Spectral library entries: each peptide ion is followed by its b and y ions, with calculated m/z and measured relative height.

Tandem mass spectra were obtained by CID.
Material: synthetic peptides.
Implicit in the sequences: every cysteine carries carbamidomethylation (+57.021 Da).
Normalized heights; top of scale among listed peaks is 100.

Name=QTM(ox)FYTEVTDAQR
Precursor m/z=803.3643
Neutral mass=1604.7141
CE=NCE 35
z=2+
# m/z	Intensity	label
919.448	100	y8
590.289	88	y5
689.358	52	y6
1082.511	52	y9
818.400	43	y7
489.242	35	y4
1229.580	27	y10
374.215	22	y3
1376.615	12	y11
687.281	10	b5
688.811	10	y11²⁺
1016.439	10	b8
303.178	8	y2
1117.487	8	b9
377.149	5	b3
524.217	5	b4
739.335	5	y12²⁺
788.328	5	b6
917.371	5	b7
1232.514	5	b10
1431.610	2	b12
END

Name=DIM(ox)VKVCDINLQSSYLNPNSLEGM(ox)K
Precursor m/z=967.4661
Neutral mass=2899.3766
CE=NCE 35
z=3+
# m/z	Intensity	label
891.424	100	y8
1005.467	99	y9
891.924	60	b15²⁺
948.466	55	b16²⁺
1118.551	30	y10
905.936	15	y16²⁺
1090.527	15	b9
862.416	13	b7
680.328	11	y6
1275.614	11	b22²⁺
1281.614	11	y11
766.876	10	b13²⁺
659.331	9	b11²⁺
351.170	8	y3
702.385	8	b6
723.360	8	b12²⁺
792.372	8	y14²⁺
1204.570	8	b10
1263.122	8	y22²⁺
1368.646	8	y12
1377.643	8	b24²⁺
810.392	7	b14²⁺
1100.006	7	y19²⁺
1111.035	7	b19²⁺
1317.654	7	b11
480.212	6	y4
794.371	6	y7
848.914	6	y15²⁺
1149.541	6	y20²⁺
1445.713	6	b12
603.317	5	b5
684.827	5	y12²⁺
728.343	5	y13²⁺
1211.093	5	b21²⁺
1455.678	5	y13
1583.737	5	y14
446.216	4	y8²⁺
475.222	4	b4
503.237	4	y9²⁺
559.779	4	y10²⁺
593.296	4	y5
641.311	4	y11²⁺
1054.014	4	b18²⁺
1154.551	4	b20²⁺
376.154	3	b3
545.767	3	b9²⁺
602.789	3	b10²⁺
977.443	3	b8
1019.991	3	y18²⁺
1213.588	3	y21²⁺
1304.125	3	b23²⁺
1336.640	3	y23²⁺
1532.745	3	b13
294.148	2	y2
431.712	2	b7²⁺
1619.777	2	b14
340.668	1	y6²⁺
397.689	1	y7²⁺
489.225	1	b8²⁺
1895.924	1	b16
END

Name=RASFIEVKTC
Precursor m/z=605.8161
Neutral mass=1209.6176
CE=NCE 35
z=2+
# m/z	Intensity	label
931.536	100	b8
516.795	68	b9²⁺
280.096	60	y2
704.373	56	b6
803.441	46	b7
507.260	36	y4
408.191	24	y3
575.330	16	b5
1032.584	10	b9
179.048	6	y1
228.146	4	b2
318.655	4	y5²⁺
352.690	4	b6²⁺
375.197	4	y6²⁺
492.247	4	y8²⁺
636.302	4	y5
315.178	2	b3
983.487	2	y8
END

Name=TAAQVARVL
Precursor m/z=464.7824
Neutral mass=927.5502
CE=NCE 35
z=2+
# m/z	Intensity	label
458.309	100	y4
557.377	77	y5
399.235	69	b8²⁺
378.740	51	y7²⁺
756.473	45	y7
349.701	40	b7²⁺
698.394	35	b7
685.436	32	y6
173.092	28	b2
387.271	26	y3
797.463	26	b8
372.188	25	b4
231.170	17	y2
244.129	17	b3
471.256	15	b5
542.293	12	b6
343.221	11	y6²⁺
414.259	3	y8²⁺
827.510	1	y8
END

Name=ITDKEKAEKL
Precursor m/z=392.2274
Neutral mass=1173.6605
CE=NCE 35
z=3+
# m/z	Intensity	label
531.295	100	y9²⁺
480.772	41	y8²⁺
522.290	17	b9²⁺
423.258	16	y7²⁺
215.139	5	b2
460.277	5	y4
358.203	4	b6²⁺
330.166	3	b3
294.689	2	y5²⁺
132.102	1	y1
230.642	1	y4²⁺
260.197	1	y2
359.211	1	y6²⁺
END

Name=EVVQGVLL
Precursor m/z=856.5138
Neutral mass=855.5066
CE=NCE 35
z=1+
# m/z	Intensity	label
725.419	100	b7
612.335	82	b6
529.334	21	y5
628.403	13	y6
513.267	9	b5
456.245	7	b4
328.187	2	b3
END

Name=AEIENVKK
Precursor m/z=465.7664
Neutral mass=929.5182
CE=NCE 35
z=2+
# m/z	Intensity	label
730.446	100	y6
201.087	53	b2
617.362	42	y5
365.727	31	y6²⁺
314.171	24	b3
443.214	17	b4
147.113	9	y1
784.420	9	b7
430.248	7	y7²⁺
374.276	4	y3
392.714	4	b7²⁺
488.319	3	y4
244.663	2	y4²⁺
275.208	2	y2
656.325	2	b6
859.488	2	y7
END

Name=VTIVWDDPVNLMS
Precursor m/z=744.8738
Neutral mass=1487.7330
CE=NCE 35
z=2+
# m/z	Intensity	label
1252.657	100	b11
1076.472	43	y9
660.339	40	y6
829.409	37	b7
1139.573	31	b10
714.382	29	b6
413.276	26	b4
890.392	23	y8
1025.530	23	b9
599.355	17	b5
775.365	17	y7
1175.540	14	y10
237.090	6	y2
314.207	6	b3
464.217	6	y4
END

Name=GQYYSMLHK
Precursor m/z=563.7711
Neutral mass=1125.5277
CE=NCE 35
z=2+
# m/z	Intensity	label
941.455	100	y7
778.392	76	y6
615.328	49	y5
471.231	46	y7²⁺
599.246	35	b5
528.296	30	y4
186.087	20	b2
349.151	20	b3
980.429	18	b8
535.260	14	y8²⁺
284.172	7	y2
397.256	7	y3
730.286	7	b6
512.214	6	b4
389.699	3	y6²⁺
843.371	3	b7
490.718	2	b8²⁺
308.168	1	y5²⁺
END

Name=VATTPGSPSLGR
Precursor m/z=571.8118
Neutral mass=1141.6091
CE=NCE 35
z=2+
# m/z	Intensity	label
770.416	100	y8
385.711	23	y8²⁺
373.208	15	b4
486.759	14	y10²⁺
529.309	10	y5
436.235	9	y9²⁺
871.463	7	y9
337.185	6	y7²⁺
972.511	6	y10
673.363	4	y7
522.278	3	y11²⁺
614.314	3	b7
272.160	2	b3
345.224	2	y3
527.282	2	b6
171.113	1	b2
470.261	1	b5
616.341	1	y6
911.483	1	b10
END

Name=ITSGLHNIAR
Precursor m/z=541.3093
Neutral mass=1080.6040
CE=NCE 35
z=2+
# m/z	Intensity	label
434.243	100	y8²⁺
484.767	74	y9²⁺
610.342	49	y5
867.480	41	y8
473.283	24	y4
390.727	17	y7²⁺
305.675	13	y5²⁺
780.448	12	y7
359.240	11	y3
609.336	10	b6
723.426	9	y6
454.253	7	b9²⁺
472.277	7	b5
907.500	7	b9
215.139	6	b2
246.156	6	y2
175.119	5	y1
836.462	4	b8
362.217	3	y6²⁺
418.735	3	b8²⁺
968.527	3	y9
END

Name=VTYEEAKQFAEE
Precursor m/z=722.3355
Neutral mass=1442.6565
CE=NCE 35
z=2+
# m/z	Intensity	label
648.809	100	b11²⁺
1167.568	68	b10
1096.531	41	b9
584.288	30	b10²⁺
622.272	28	b5
693.309	26	b6
822.399	17	y7
623.267	14	y5
751.362	14	y6
949.463	14	b8
951.442	13	y8
348.140	12	y3
821.404	11	b7
495.209	10	y4
1296.611	10	b11
277.103	8	y2
548.769	8	b9²⁺
493.229	7	b4
1080.484	7	y9
1243.548	6	y10
672.801	5	y11²⁺
475.235	4	b8²⁺
476.225	4	y8²⁺
364.187	2	b3
540.746	2	y9²⁺
411.703	1	y7²⁺
END

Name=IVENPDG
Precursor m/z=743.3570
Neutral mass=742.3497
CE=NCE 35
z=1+
# m/z	Intensity	label
456.245	100	b4
288.119	56	y3
402.162	31	y4
531.205	26	y5
668.325	21	b6
553.298	9	b5
342.202	7	b3
213.160	4	b2
630.273	3	y6
END

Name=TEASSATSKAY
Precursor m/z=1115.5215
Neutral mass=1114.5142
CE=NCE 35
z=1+
# m/z	Intensity	label
934.448	100	b10
863.411	20	b9
885.431	16	y9
569.293	7	y5
735.316	7	b8
468.245	6	y4
814.394	6	y8
727.362	5	y7
381.213	4	y3
547.236	4	b6
648.284	4	b7
640.330	3	y6
END